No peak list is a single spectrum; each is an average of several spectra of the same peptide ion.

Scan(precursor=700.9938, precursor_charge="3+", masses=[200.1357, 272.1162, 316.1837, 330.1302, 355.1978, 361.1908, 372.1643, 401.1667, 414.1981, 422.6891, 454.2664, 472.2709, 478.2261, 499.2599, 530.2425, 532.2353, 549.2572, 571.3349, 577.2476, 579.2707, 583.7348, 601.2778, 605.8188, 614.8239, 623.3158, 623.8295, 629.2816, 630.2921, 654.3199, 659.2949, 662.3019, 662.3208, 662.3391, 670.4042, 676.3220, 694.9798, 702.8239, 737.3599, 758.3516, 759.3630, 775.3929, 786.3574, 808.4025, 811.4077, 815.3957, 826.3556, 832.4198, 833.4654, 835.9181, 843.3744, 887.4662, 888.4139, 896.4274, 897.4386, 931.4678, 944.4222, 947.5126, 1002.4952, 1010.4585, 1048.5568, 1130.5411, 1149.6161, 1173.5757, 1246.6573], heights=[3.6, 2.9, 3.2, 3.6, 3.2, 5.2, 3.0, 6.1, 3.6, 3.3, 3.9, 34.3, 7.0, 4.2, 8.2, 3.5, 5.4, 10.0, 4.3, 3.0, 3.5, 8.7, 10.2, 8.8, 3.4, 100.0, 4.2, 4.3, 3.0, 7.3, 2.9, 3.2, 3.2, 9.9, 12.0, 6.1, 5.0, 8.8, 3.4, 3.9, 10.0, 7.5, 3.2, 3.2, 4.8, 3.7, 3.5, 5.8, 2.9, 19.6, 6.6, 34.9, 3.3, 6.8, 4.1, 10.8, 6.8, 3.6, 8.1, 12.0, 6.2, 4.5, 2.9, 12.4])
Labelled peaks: y(4) (530.24) | y(5) +A (601.28) | y(7) +GQ (786.36) | y(8) +G (843.37) | y(9) +T (944.42) | b(6) (737.36) | b(7) +A (808.40) | b(9) +SD (1010.46) | b(10)++ +F (579.27) | y(8)-NH3 (826.36) | precursor-H2O+++ (694.98)
What it could be: {"HTLWQAASDFTGGQASMHR": "90%"}
Monoisotopic mass: 2099.9596 Da
Share of listed intensity explained: 17%
Order not shown by the fragments: H1-A6, S8-D9, G13-Q14, S16-R19

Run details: Derived from Zea mays. Precursors were fragmented using CID.